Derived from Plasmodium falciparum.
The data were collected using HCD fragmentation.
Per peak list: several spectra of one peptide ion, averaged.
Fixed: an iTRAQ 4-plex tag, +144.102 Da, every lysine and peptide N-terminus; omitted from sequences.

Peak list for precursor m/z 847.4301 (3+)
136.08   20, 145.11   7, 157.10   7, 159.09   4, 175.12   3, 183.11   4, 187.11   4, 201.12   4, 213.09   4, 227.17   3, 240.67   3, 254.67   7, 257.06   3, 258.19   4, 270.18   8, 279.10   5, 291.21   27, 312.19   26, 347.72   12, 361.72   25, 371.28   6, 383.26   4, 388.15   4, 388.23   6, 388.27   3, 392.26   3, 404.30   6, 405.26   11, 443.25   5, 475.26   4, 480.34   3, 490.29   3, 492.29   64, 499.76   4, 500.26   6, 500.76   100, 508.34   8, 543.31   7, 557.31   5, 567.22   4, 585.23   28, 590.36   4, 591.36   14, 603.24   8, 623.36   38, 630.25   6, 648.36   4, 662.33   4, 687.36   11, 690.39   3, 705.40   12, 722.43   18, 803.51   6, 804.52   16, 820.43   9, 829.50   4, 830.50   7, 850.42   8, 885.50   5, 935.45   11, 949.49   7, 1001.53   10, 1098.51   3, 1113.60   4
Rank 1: LIHDVYDIISEYDDNVSNK
P(correct): 0.99
PTMs: only the fixed ones; Elemental formula: C107[13C]6H174N26[15N]2O38; Calculated mass: 2539.2686 Da; Explained intensity: 69%; Cleavages seen: 16 of 18
Peak assignments: 136.08 [imm Y] | 145.11 [intact tag] | 183.11 [int IS-H2O] | 187.11 [int VS] | 201.12 [int IS] | 227.17 [int II] | 254.67 [b3++] | 258.19 [b1] | 279.10 [int YD] | 291.21 [y1] | 312.19 [b4++] | 361.72 [b5++] | 371.28 [b2] | 388.23 [y2-NH3] | 405.26 [y2] | 443.25 [b6++] | 475.26 [y3-NH3] | 480.34 [a3] | 492.29 [y3] | 500.76 [b7++] | 508.34 [b3] | 557.31 [b8++] | 591.36 [y4] | 623.36 [b4] | 648.36 [b10-H2O++] | 705.40 [y5] | 722.43 [b5] | 820.43 [y6] | 885.50 [b6] | 935.45 [y7] | 1098.51 [y8] | 1113.60 [b8]